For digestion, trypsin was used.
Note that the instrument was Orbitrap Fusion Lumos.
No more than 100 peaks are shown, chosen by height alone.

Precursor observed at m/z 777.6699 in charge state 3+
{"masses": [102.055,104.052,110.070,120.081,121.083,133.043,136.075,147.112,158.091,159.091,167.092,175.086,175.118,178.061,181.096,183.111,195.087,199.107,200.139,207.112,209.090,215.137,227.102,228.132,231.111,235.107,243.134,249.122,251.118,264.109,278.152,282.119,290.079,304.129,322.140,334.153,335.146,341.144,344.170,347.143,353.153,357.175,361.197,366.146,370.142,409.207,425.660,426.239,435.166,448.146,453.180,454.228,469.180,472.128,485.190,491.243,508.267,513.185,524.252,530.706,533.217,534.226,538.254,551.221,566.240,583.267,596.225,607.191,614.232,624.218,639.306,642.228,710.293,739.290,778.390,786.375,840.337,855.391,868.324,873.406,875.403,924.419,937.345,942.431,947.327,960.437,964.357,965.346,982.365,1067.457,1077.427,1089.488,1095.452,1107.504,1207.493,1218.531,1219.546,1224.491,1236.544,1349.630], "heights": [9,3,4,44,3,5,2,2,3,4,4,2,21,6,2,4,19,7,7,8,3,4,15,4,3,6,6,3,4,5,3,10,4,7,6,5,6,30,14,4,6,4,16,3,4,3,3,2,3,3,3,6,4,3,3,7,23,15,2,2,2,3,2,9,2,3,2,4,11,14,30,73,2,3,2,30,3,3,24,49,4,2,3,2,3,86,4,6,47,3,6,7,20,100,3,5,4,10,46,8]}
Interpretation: GHSAC(cam)EPENLEFSSFMFWR (confident, 99%)
Modified residues: carbamidomethylation on C5 | Calculated mass: 2329.9885 Da | Precursor error: -0.3 ppm | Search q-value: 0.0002 | Observed mass: 2329.988 Da | Order not fixed by the main ion series: G1-H2
Peak assignments: immonium E = 102.055 | immonium M = 104.052 | immonium H = 110.070 | immonium F = 120.081 | immonium F iso1 = 121.083 | immonium C(cam) = 133.043 | y_1-NH3+ = 158.091 | immonium W = 159.091 | a_2+ = 167.092 | y_1+ = 175.118 | b_2+ = 195.087 | int EP-CO = 199.107 | int NL-CO = 200.139 | int FS-CO = 207.112 | int EP-H2O = 209.090 | int LE-CO = 215.137 | int EP = 227.102 | int NL = 228.132 | int FS = 235.107 | int LE = 243.134 | b_3-H2O+ = 264.109 | b_3+ = 282.119 | int C(cam)E = 290.079 | int FSS-H2O = 304.129 | int FSS = 322.140 | int FW = 334.153 | b_4-H2O+ = 335.146 | int PEN = 341.144 | y_2-NH3+ = 344.170 | b_4+ = 353.153 | int ENL = 357.175 | y_2+ = 361.197 | int SFM = 366.146 | b_7++ = 370.142 | b_8-H2O++ = 425.660 | int SAC(cam)E = 448.146 | int SSFM = 453.180 | int PENL = 454.228 | a_5+ = 485.190 | y_3-NH3+ = 491.243 | y_3+ = 508.267 | b_5+ = 513.185 | int PENLE = 583.267 | a_6+ = 614.232 | b_6-H2O+ = 624.218 | y_4+ = 639.306 | b_6+ = 642.228 | y_5+ = 786.375 | y_6-H2O+ = 855.391 | b_8+ = 868.324 | y_6+ = 873.406 | y_7-H2O+ = 942.431 | y_7+ = 960.437 | b_9-H2O+ = 964.357 | b_9-NH3+ = 965.346 | b_9+ = 982.365 | a_10+ = 1067.457 | y_8-H2O+ = 1089.488 | b_10+ = 1095.452 | y_8+ = 1107.504 | y_9-H2O+ = 1218.531 | b_11+ = 1224.491 | y_9+ = 1236.544 | y_10+ = 1349.630